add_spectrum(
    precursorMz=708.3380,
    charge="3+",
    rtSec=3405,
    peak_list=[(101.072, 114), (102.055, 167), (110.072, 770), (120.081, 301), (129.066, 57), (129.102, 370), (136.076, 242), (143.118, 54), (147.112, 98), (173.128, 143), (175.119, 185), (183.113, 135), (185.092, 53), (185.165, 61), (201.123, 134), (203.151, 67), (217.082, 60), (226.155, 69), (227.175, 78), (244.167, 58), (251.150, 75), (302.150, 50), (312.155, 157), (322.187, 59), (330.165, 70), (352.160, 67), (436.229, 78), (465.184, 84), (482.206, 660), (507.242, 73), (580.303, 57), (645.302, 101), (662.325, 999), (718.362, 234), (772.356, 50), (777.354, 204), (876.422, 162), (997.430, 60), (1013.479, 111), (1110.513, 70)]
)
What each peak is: y1+ +R (175.119), y2+ +F (322.187), y3+ +N (436.229), y5+ +PE (662.325), y6+ +D (777.354), y7+ +V (876.422), y8+ +H (1013.479), y8++ (507.242), y12++ (772.356), b2+ +LS (201.123), b3+ +E (330.165), b5+ +LH (580.303), b8+ +C[+71.0371]DQ (997.430), b9+ +L (1110.513), y5-NH3+ (645.302), b2-H2O+ (183.113), b3-H2O+ (312.155), a2+ (173.128), int SE (217.082), int LH (251.150), int HVD (352.160), imm Q (101.072), imm E (102.055), imm H (110.072), imm F (120.081)
Leading candidate: LSELHC[+71.0371]DQLHVDPENFR
Chance of being right: 90%
Next best: nothing close

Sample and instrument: The sample is from Sus scrofa domesticus. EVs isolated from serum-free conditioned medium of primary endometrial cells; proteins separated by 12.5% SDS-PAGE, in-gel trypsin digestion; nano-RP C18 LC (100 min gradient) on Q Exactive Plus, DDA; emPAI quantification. The sample: strain: primary endometrial cells; material: extracellular vesicles from cell culture medium; medium: DMEM without fetal bovine serum. Digestion was done with trypsin.